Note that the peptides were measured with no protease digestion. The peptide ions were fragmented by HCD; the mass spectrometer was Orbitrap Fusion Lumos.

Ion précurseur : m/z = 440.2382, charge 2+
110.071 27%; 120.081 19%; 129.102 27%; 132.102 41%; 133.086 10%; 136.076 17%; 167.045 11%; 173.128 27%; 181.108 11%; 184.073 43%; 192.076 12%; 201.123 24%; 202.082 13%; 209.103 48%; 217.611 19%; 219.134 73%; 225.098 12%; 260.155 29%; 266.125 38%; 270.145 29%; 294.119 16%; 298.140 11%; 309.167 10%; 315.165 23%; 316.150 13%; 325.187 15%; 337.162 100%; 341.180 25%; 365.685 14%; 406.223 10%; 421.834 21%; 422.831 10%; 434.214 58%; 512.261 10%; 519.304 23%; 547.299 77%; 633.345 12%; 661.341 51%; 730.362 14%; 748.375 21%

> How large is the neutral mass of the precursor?
878.462 Da [(m/z − 1.00728) × 2].

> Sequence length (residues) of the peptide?
A total of 9 residues.

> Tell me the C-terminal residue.
That is leucine or isoleucine (L/I).

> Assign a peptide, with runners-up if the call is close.
#1 AHGAPINSL (confidence 99%)

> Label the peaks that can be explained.
337.16 is b4, 547.30 is b6, 219.13 is y2, 434.21 is b5, 661.34 is b7, 209.10 is b2, 184.07 is internal NS-H2O, 132.10 is y1, 266.13 is b3, 110.07 is immonium H, 201.12 is y2-H2O, 519.30 is a6, 315.17 is y3-H2O, 748.38 is b8, 217.61 is b5++, 325.19 is internal PIN, 730.36 is b8-H2O, 365.69 is b8-H2O++, 316.15 is y3-NH3, 202.08 is internal NS, 633.35 is a7, 181.11 is a2, 406.22 is a5, 309.17 is a4

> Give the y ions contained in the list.
y1 and y2.

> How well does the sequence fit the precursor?
The deviation from the calculated m/z of 440.2378 is +0.9 ppm.